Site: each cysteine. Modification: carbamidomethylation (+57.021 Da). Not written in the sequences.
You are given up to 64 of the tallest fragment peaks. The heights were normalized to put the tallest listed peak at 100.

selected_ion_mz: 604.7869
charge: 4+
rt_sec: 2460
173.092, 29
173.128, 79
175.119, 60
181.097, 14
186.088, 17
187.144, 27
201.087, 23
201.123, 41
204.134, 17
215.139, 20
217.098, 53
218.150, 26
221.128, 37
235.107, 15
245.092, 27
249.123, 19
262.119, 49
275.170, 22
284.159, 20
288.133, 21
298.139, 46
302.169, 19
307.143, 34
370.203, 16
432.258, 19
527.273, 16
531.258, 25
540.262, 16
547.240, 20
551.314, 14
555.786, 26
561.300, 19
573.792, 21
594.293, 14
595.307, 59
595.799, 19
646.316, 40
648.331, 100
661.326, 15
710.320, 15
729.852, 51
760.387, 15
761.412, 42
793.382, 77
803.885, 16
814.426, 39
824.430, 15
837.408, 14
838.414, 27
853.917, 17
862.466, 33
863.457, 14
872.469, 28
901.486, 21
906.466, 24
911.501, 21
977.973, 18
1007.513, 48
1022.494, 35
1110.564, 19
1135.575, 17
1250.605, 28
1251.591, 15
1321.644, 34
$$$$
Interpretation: FNAETFTFHADICTLSEKER
Certainty: very strong, 99%
PTMs: only the fixed ones
Elemental formula: C106H158N28O35S
Precursor mass error: +0.8 ppm
Share of listed intensity explained: 34%
Protein's organism: Homo sapiens
Observed mass: 2415.118 Da
Stretches of unproven order: F1-N2, A3-E4, T5-F6, T7-F8, K18-E19
Ion assignments: 648.331 [y5]; 175.119 [y1]; 729.852 [y12^2]; 262.119 [b2]; 761.412 [y6]; 1022.494 [y8]; 1321.644 [y11]; 862.466 [y7]; 1250.605 [y10]; 245.092 [b2-NH3]; 284.159 [internal-TLS-H2O]; 561.300 [y4]; 302.169 [internal-TLS]; 432.258 [y3]; 977.973 [y16^2]; 853.917 [y14^2]; 1135.575 [y9]; 661.326 [y11^2]; 710.320 [b6]

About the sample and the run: The analysed material came from Homo sapiens. Recorded for this sample: strain: primary adipose-derived stem cells; medium: StemPro E8 serum- and albumin-free medium; time: 24 h preconditioning; method: nanoUPLC C18 reversed phase, Q Exactive Plus, positive mode, label-free. The experiment used HCD for fragmentation.